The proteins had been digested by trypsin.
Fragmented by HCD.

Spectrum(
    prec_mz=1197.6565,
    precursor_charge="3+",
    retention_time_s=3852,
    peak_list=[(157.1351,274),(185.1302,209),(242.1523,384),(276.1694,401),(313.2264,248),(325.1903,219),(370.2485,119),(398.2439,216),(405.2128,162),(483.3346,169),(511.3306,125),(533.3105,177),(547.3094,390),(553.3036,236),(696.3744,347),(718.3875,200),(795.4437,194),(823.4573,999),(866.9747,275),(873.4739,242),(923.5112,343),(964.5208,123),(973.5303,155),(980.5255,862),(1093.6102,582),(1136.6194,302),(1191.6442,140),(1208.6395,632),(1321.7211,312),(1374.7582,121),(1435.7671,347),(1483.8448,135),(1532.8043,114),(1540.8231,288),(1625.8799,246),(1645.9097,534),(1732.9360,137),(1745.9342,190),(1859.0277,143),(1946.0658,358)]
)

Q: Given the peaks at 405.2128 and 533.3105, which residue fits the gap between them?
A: The residue mass of lysine (K) is 128.0950, which matches the gap of 128.0977.

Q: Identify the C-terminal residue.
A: The residue is arginine (R).

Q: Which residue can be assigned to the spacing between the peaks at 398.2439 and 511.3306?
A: That is a gap of 113.0867, so it matches leucine or isoleucine (L/I) (residue mass 113.0841).

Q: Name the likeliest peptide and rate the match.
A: AIGVGLGFELQRLEFDLSPLNLDIGQVYKETR (near certain, 99%)

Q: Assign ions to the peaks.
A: 157.14 is a2 | 185.13 is b2 | 242.15 is b3 | 276.17 is y2 | 325.19 is int. PLN | 370.25 is a5 | 398.24 is b5 | 405.21 is y3 | 483.33 is a6 | 511.33 is b6 | 533.31 is y4 | 547.31 is y9^2 | 553.30 is int. PLNLD | 696.37 is y5 | 718.39 is y12^2 | 795.44 is y6 | 823.46 is y14^2 | 866.97 is y15^2 | 873.47 is b16^2 | 923.51 is y7 | 964.52 is b18-H2O^2 | 973.53 is b18^2 | 980.53 is y8 | 1093.61 is y9 | 1191.64 is precursor-H2O^3 | 1208.64 is y10 | 1321.72 is y11 | 1435.77 is y12 | 1483.84 is b14 | 1540.82 is y26^2 | 1625.88 is y28^2 | 1645.91 is y14 | 1732.94 is y15 | 1745.93 is b16 | 1859.03 is b17 | 1946.07 is b18

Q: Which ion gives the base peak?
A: The peak at m/z 823.4573 belongs to y14^2, i.e. the last 14 residues (PLNLDIGQVYKETR), charge 2+.